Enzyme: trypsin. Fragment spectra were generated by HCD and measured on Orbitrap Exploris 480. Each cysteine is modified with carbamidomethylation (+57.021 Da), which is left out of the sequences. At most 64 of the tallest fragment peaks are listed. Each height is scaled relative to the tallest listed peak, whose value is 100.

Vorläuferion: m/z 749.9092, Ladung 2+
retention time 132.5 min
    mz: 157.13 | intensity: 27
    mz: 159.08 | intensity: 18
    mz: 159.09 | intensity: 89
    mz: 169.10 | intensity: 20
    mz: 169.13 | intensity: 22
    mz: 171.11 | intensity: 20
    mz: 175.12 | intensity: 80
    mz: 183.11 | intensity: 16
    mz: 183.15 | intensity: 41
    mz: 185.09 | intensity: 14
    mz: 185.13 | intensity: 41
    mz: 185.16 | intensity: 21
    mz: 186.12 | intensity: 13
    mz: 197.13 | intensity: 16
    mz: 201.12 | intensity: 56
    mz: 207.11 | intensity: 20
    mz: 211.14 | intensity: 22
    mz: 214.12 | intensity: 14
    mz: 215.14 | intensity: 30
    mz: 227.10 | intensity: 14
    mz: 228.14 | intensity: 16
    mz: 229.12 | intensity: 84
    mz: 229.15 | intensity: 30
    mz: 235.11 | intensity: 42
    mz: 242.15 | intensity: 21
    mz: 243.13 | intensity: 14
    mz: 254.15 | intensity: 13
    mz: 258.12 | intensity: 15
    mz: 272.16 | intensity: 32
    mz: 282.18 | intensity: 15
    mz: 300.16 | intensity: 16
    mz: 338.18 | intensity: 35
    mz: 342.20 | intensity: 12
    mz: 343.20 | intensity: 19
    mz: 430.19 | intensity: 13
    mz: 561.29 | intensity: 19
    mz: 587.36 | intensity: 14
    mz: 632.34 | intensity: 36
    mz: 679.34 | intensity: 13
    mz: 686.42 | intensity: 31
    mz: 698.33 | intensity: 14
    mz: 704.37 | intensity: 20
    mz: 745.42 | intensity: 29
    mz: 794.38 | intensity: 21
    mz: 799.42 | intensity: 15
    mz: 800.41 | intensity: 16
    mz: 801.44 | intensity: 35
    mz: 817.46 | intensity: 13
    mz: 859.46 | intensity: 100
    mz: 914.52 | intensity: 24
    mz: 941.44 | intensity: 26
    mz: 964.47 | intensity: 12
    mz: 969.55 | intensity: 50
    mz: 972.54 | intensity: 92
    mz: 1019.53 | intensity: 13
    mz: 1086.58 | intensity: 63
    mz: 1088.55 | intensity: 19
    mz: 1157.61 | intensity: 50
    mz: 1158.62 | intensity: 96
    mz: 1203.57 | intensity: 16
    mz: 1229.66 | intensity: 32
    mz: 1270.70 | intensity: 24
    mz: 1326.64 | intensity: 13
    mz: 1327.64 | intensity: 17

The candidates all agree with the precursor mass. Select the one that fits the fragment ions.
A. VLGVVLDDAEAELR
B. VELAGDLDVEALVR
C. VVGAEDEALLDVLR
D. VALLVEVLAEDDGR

B

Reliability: firm
Assignments: y1 at 175.12, a2 at 201.12, b2 at 229.12, internal-LAG at 242.15, internal-VEA at 300.16, b3 at 342.20, y5 at 587.36, y6 at 686.42, y7 at 801.44, y8 at 914.52, y10 at 1086.58, y11 at 1157.61, y12 at 1270.70